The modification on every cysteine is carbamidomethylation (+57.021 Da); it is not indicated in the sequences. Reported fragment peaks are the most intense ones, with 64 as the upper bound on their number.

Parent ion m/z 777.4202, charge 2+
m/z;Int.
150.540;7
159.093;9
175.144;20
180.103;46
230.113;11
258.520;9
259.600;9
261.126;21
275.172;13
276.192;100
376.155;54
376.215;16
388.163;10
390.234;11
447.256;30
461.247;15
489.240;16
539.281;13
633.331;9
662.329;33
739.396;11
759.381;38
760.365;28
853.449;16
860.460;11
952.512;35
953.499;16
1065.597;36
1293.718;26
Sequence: LM[Oxidation]DIIVNSLYTQK
Conf.: confident
Also possible: -
PTMs: oxidation on M2
Elemental formula: C69H116N16O22S
Calculated mass: 1552.8171 Da
Precursor error: +5.6 ppm
Matched intensity: 41%
Bonds covered: 9 of 12
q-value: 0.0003
Neutral mass: 1552.826 Da
Marked peaks: b3 = 376.155, y9 = 1065.597, y8 = 952.512, y11 = 1293.718, b2 = 261.126, y7 = 853.449, b4 = 489.240, y3 = 376.215, a4 = 461.247, y2 = 275.172, y4 = 539.281, y6 = 739.396

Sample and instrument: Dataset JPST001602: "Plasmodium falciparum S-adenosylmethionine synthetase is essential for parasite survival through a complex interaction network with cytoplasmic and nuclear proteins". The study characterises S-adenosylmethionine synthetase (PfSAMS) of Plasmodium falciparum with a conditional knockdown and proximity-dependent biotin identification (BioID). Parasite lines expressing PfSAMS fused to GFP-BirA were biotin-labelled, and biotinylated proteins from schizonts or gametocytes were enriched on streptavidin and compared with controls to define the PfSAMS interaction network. Experimental condition: organism: Plasmodium falciparum; strain: NF54; extract: streptavidin pull-down of biotinylated proteins; method: nanoLC-MS/MS Orbitrap Exploris 480 DDA positive mode. The digestion used trypsin. How were the ions fragmented? By HCD.